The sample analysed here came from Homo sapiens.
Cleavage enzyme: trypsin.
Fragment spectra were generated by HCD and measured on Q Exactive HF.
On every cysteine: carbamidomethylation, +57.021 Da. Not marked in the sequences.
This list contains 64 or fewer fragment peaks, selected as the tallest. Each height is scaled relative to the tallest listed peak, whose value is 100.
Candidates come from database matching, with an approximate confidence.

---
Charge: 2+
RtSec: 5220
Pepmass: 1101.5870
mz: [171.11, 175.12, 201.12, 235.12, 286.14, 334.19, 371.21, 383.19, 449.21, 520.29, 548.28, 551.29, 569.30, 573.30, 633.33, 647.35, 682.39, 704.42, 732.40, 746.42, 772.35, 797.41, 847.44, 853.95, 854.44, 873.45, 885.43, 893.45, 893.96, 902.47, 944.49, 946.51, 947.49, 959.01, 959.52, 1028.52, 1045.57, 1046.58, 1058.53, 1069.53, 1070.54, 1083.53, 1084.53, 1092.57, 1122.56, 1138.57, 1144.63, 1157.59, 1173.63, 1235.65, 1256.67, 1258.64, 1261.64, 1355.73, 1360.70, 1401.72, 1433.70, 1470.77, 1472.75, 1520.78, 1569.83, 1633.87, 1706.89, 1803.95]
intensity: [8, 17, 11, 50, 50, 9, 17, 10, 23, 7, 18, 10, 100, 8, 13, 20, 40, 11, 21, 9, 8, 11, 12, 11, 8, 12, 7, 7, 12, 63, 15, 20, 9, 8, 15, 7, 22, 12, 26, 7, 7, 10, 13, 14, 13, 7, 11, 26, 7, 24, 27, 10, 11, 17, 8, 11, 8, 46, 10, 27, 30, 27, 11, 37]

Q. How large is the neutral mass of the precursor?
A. 2201.159 Da [(m/z − 1.00728) × 2].

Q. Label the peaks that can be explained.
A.
b2 171.11
internal PH 235.12
b3 286.14
internal PHV 334.19
y3 371.21
internal PHVD 449.21
internal PHVDV 548.28
y5-H2O 551.29
y5 569.30
b6 633.33
internal PHVDVV 647.35
y6 682.39
b7 732.40
y7 797.41
b8 847.44
y15^2 853.95
y16-H2O^2 893.45
y16-NH3^2 893.96
y16^2 902.47
y8 944.49
b9 946.51
y17^2 959.01
y17^2 isotope 959.52
b19^2 1028.52
b10 1045.57
y9 1058.53
prec-H2O^2 1092.57
b11 1144.63
y10 1157.59
y11 1256.67
y12 1355.73
y13 1470.77
b14 1520.78
y14 1569.83
b15 1633.87
y15 1706.89
y16 1803.95

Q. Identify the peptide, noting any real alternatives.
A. GLDIPHVDVVVNFDIPTHSK
Certainty: 0.99

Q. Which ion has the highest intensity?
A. m/z 569.30 is assigned as y5, that is, the last 5 residues (PTHSK), charge 1+.